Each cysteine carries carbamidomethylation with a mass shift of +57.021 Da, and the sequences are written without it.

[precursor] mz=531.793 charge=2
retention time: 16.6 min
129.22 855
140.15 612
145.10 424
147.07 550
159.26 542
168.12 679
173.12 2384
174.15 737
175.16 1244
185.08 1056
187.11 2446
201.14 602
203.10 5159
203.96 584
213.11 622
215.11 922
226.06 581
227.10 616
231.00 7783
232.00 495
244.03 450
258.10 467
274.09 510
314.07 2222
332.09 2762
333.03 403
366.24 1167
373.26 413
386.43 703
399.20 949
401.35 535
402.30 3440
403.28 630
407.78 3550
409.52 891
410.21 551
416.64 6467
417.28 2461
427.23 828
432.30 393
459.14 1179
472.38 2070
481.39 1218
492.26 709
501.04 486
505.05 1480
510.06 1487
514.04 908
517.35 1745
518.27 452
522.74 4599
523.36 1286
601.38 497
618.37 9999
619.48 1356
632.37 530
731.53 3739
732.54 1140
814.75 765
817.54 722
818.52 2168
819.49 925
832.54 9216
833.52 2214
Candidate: TETITDKVR
How sure: 99%
PTMs: none; Formula: C44H79N13O17; Calculated monoisotopic mass: 1061.5717 Da; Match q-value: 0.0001
Fragment annotation: 175.16 = y1, 203.10 = a2, 213.11 = b2-H2O, 231.00 = b2, 274.09 = y2, 314.07 = b3-H2O, 332.09 = b3, 366.24 = y6^2, 402.30 = y3, 403.28 = y3+i, 416.64 = y7^2, 427.23 = b4-H2O, 481.39 = y8^2, 517.35 = y4, 522.74 = precursor-H2O^2, 601.38 = y5-NH3, 618.37 = y5, 619.48 = y5+i, 731.53 = y6, 732.54 = y6+i, 832.54 = y7, 833.52 = y7+i

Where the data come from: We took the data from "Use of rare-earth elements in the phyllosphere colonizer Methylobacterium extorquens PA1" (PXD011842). The sample was prepared from Methylorubrum extorquens PA1. The sample: strain: PA1; material: bacterial cells; setting: in planta (Arabidopsis thaliana phyllosphere). Proteins were proteolysed with trypsin. Data were collected with HCD fragmentation on Orbitrap Fusion. Expect fragment mass errors of up to 0.5 m/z.